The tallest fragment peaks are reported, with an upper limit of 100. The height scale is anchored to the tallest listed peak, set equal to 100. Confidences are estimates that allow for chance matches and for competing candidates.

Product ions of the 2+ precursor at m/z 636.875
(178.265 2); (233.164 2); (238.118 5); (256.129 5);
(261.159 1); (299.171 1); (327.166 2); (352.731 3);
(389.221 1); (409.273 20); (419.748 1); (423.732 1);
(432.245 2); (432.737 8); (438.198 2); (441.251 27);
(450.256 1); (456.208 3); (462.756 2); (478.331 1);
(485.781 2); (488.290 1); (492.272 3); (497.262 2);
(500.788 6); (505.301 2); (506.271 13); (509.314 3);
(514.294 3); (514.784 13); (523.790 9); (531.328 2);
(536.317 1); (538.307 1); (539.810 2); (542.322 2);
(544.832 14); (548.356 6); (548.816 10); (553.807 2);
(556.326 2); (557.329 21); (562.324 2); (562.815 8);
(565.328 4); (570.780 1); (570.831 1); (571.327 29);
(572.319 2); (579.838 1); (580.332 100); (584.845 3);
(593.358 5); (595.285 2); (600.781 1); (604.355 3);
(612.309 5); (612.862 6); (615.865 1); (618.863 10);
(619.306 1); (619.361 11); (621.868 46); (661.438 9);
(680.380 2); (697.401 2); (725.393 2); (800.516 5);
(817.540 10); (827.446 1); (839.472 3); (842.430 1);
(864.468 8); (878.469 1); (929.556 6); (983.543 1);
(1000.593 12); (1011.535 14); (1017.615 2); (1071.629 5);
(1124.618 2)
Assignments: y4 548.356 | y5 +I 661.438 | y6 +R 817.540 | y6^2 409.273 | y8 +AE 1017.615 | y8^2 509.314 | y9^2 +A 544.832 | y10^2 +P 593.358 | b3 +SPA 256.129 | b4 +A 327.166 | b5 +E 456.208 | b6 +R 612.309 | b7 +I 725.393 | b8^2 +R 441.251 | b9^2 +F 514.784 | b10^2 +I 571.327 | y4-NH3 531.328 | y6-NH3 800.516 | y7-NH3 929.556 | y8-NH3 1000.593 | y9-NH3 1071.629 | y9-NH3^2 536.317 | y10-NH3^2 584.845 | b3-H2O 238.118 | b5-H2O 438.198 | b6-NH3 595.285 | b8-NH3 864.468 | b8-H2O^2 432.245 | b8-NH3^2 432.737 | b9-NH3 1011.535 | b9-NH3^2 506.271 | b10-NH3 1124.618 | b10-H2O^2 562.324 | b10-NH3^2 562.815 | a4 299.171 | a7 697.401 | internal-FI-CO 233.164 | internal-FI 261.159
Best hit: SPAAERIRFIL
Conf.: firm, 99%
Next best: nothing close
Mods: none | Elemental formula: C58H97N17O15 | Calculated mass: 1271.7350 Da | Intensity explained: 48% | Backbone bonds with an ion: 10 of 10 | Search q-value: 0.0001 | Source protein: Electrogenic sodium bicarbonate cotransporter 1 (SLC4A4, Q9Y6R1) | Position in protein: 86-96 | Protein's organism: Homo sapiens | Precursor neutral mass: 1271.735 Da

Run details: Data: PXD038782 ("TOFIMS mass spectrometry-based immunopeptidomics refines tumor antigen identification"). Sample organism: Homo sapiens. Recorded for this sample: extract: HLA ligand immunoaffinity purification; method: Orbitrap Fusion Lumos DDA. Enzyme field: none; sample not digested. Fragmentation technique: CID.